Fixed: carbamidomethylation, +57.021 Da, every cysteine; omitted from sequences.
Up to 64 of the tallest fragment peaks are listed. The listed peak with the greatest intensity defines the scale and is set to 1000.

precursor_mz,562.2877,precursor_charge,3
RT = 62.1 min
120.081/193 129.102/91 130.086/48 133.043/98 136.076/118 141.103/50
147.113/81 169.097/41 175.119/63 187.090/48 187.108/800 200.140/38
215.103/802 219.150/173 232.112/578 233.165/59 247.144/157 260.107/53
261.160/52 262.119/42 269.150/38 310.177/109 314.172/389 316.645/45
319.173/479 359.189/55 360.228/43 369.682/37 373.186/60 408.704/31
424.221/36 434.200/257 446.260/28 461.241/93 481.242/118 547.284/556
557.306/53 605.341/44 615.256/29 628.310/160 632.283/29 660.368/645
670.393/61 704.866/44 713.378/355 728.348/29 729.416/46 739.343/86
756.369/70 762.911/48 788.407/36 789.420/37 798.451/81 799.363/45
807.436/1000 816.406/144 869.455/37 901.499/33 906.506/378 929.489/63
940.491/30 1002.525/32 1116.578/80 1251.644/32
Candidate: CVTDRLAIQFGNYK - 99%
Theoretical neutral mass: 1683.8403 Da | Mass error: +0.6 ppm | Protein: Biglycan (Bgn, P28653) | Protein positions: 355-368 | Taxon: Mus musculus | Observed mass: 1683.841 Da | Order not fixed by the main ion series: T3-D4
Peak assignments: 120.08 Imm-F, 129.10 y1-H2O, 130.09 y1-NH3, 133.04 a1, 136.08 Imm-Y, 147.11 y1, 232.11 a2, 260.11 b2, 310.18 y2, 316.65 b5^2, 373.19 b6^2, 408.70 b7^2, 424.22 y3, 481.24 y4, 605.34 y10^2, 615.26 b5-NH3, 628.31 y5, 632.28 b5, 704.87 y12-NH3^2, 713.38 y12^2, 728.35 b6-NH3, 739.34 y6-NH3, 756.37 y6, 762.91 y13^2, 788.41 a7, 816.41 b7, 869.46 y7, 901.50 a8, 929.49 b8, 940.49 y8
Probable second peptide in the scan: DVVFLIDGSR (2+, m/z 560.80): 175.12 y1, 215.10 b2, 314.17 b3, 319.17 y3, 434.20 y4, 461.24 b4, 547.28 y5, 660.37 y6, 807.44 y7, 906.51 y8

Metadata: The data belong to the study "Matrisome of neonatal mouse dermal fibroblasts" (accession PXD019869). Species: Mus musculus. Sample details: material: extracellular matrix deposited by neonatal dermal fibroblasts; genotype: wild type; extract: decellularized matrix, urea solubilized, deglycosylated, Lys-C/trypsin digest. Proteolytic enzyme: trypsin. The mass spectrometer was LTQ Orbitrap Velos.